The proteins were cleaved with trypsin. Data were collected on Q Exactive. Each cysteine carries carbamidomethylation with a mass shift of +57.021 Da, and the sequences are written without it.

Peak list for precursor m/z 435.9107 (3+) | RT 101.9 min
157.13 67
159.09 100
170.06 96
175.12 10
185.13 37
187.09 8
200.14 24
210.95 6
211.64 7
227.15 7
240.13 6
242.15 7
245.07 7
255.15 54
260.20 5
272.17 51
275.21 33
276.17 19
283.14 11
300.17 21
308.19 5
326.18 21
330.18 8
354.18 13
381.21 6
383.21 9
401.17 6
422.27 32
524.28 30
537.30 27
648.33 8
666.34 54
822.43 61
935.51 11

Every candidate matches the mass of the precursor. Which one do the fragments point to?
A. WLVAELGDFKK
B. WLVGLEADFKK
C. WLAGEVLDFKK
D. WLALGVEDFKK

Option D. Number of matched b and y ions: 5 for A, 5 for B, 6 for C and 9 for D.

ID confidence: 0.99
Fragment matches: 275.21 y2, 422.27 y3, 211.64 y3²⁺, 537.30 y4, 666.34 y5, 383.21 y6²⁺, 822.43 y7, 935.51 y8, 300.17 b2, 648.33 y5-H2O, 272.17 a2, 157.13 int. LA-CO, 185.13 int. LA, 242.15 int. ALG, 245.07 int. ED, 276.17 int. FK, 159.09 W immonium